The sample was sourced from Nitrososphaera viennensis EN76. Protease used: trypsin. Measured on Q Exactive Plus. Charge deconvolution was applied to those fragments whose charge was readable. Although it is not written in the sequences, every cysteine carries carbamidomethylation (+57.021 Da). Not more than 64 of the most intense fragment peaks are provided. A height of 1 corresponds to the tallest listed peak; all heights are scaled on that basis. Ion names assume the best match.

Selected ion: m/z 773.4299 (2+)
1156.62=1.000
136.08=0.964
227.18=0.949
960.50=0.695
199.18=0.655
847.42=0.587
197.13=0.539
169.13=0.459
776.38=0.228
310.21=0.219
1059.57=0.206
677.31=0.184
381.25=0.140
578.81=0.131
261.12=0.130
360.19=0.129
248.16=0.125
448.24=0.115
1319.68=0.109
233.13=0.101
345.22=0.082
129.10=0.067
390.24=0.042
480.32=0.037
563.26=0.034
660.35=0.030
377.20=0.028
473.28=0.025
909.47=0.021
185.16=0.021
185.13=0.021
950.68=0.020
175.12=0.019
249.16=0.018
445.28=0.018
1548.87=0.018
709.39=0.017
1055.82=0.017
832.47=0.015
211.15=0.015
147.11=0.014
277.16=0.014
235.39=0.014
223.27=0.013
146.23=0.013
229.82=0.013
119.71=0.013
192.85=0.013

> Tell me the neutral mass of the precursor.
1544.845 Da, which is the difference m/z − 1.00728 multiplied by 2.

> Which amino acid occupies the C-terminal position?
The residue is lysine (K).

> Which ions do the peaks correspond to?
  129.10 y1-H2O
  136.08 immonium Y
  147.11 y1
  169.13 int(PV-CO)
  185.13 int(IA)
  197.13 int(PV)
  199.18 a2
  227.18 b2
  233.13 int(YP-CO)
  248.16 y2
  249.16 int(LY-CO)
  261.12 int(YP)
  277.16 int(LY)
  310.21 int(PVI)
  360.19 int(YPV)
  377.20 y3
  381.25 int(PVIA)
  390.24 b3
  448.24 y4
  473.28 int(LYPV)
  480.32 int(PVIAV)
  563.26 y5
  578.81 y11++
  660.35 y12++
  677.31 y6
  776.38 y7
  847.42 y8
  960.50 y9
  1059.57 y10
  1156.62 y11
  1319.68 y12

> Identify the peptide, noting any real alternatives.
LLYPVIAVNDAETK
Reliability: firm, 99%
Competing matches: nothing close